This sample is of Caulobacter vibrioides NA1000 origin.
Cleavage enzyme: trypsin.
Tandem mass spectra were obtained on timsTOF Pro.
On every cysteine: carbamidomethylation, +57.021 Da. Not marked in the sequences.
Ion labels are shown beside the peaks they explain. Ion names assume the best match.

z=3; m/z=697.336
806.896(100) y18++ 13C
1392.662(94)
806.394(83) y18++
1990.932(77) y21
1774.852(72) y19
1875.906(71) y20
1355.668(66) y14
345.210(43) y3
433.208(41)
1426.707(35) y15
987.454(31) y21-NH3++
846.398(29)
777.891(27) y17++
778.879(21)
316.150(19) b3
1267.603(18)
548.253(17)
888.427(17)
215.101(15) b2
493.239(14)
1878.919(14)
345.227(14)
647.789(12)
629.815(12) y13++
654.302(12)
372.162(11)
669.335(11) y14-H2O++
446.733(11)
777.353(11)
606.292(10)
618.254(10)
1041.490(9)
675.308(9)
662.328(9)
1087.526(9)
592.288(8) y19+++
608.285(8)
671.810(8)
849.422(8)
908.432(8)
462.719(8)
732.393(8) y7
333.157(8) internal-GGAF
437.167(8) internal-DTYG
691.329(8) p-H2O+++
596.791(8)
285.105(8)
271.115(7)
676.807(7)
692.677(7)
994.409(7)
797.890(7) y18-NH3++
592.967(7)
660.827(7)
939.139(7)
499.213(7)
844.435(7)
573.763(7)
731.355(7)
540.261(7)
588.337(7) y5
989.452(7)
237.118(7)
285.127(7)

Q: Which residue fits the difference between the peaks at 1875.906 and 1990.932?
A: A residue mass of 115.027, that of aspartate (D), matches the observed gap of 115.026.

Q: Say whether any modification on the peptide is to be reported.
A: Negative.

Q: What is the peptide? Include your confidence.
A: VDTYGGAAPHGGGAFSGKDPTK, probability 0.99